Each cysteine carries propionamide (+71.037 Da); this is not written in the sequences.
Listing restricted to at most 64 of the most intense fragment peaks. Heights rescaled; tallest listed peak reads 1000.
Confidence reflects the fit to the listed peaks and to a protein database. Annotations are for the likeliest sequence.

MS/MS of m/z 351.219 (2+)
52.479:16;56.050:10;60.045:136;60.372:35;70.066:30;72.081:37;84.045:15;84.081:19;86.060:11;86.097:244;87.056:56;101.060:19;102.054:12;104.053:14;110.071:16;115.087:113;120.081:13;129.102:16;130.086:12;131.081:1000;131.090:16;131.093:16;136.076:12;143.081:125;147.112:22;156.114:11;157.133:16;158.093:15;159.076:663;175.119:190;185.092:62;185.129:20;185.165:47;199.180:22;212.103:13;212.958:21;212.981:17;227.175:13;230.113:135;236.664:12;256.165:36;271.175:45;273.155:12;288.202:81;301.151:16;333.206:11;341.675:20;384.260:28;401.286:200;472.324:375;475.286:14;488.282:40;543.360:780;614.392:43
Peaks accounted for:
m/z 175.119: y1
m/z 288.202: y2
m/z 401.286: y3
m/z 472.324: y4
m/z 236.664: y4²⁺
m/z 543.360: y5
m/z 614.392: y6
m/z 159.076: b2
m/z 230.113: b3
m/z 301.151: b4
m/z 158.093: y1-NH3
m/z 271.175: y2-NH3
m/z 384.260: y3-NH3
m/z 212.103: b3-H2O
m/z 60.045: a1
m/z 131.081: a2
m/z 273.155: a4
m/z 115.087: internal AA-CO
m/z 143.081: internal AA
m/z 157.133: internal AL-CO
m/z 185.129: internal AL
m/z 199.180: internal LL-CO
m/z 227.175: internal LL
m/z 256.165: internal AAL
m/z 86.097: imm L/I
Suggested sequence: SAAALLR
Reliability: confident, 99%
Mods: none
Chemical formula: C30H56N10O9
Calculated mass: 700.4232 Da
Matched intensity: 87%
Backbone bonds with an ion: 6 of 6
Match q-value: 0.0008
Protein: Enoyl-CoA delta isomerase 2 (ECI2, A0AAA9TZC7)
Position in protein: 218-224
Taxon: Bos taurus
Measured neutral mass: 700.423 Da
Order not fixed by the main ion series: none

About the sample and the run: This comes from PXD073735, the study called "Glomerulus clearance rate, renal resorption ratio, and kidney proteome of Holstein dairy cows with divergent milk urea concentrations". The sample comes from Bos taurus. Sample details: strain: German Holstein; material: kidney cortex and medulla; medium: total mixed ration, 15% crude protein. Proteins were digested with trypsin. Acquired on Q Exactive HF.